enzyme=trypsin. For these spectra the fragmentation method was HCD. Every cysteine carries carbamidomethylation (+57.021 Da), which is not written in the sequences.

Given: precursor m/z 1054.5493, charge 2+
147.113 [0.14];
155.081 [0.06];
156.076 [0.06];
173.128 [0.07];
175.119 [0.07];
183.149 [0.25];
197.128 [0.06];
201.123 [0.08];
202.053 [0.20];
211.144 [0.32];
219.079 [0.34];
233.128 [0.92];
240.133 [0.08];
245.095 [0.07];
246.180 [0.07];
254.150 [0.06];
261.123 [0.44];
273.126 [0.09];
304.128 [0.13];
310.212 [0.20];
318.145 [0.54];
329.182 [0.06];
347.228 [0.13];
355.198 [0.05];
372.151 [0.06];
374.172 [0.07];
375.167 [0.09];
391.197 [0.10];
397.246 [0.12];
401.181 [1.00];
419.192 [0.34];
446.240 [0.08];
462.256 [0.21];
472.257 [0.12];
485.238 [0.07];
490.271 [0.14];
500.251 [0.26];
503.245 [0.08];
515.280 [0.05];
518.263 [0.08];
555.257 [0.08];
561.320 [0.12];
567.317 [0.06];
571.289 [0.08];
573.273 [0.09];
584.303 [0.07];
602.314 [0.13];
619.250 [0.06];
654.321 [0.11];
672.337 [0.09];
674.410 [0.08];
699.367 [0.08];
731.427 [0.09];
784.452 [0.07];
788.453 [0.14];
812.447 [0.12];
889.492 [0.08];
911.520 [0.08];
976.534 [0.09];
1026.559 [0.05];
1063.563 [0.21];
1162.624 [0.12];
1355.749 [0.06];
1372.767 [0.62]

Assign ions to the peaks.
{"147.113": "y1 +K", "246.180": "y2 +V", "347.228": "y3 +T", "462.256": "y4 +D", "561.320": "y5 +V", "674.410": "y6 +L", "731.427": "y7 +G", "788.453": "y8 +G", "889.492": "y9 +T", "976.534": "y10 +S", "1063.563": "y11 +S", "1162.624": "y12 +V", "1372.767": "y14 +PI", "219.079": "b2 +AM(+15.99)", "1355.749": "y14-NH3", "155.081": "b2-CH4SO", "619.250": "b6-H2O", "672.337": "b7-CH4SO", "310.212": "int VPI", "318.145": "int PYG", "329.182": "int TGGL", "355.198": "int GTVP", "397.246": "int PIVS", "419.192": "int PYGT", "518.263": "int PYGTV"}

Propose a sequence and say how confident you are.
AM(+15.99)PYGTVPIVSSTGGLVDTVK
Conf.: 99%
Could also be: none

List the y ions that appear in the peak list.
y1, y2, y3, y4, y5, y6, y7, y8, y9, y10, y11, y12 and y14.

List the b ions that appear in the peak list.
b2.

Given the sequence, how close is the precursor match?
With a calculated m/z of 1054.5508, the error comes to -1.5 ppm.

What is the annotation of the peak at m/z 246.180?
At m/z 246.180: y2, corresponding to the last 2 residues (VK), charge 1+.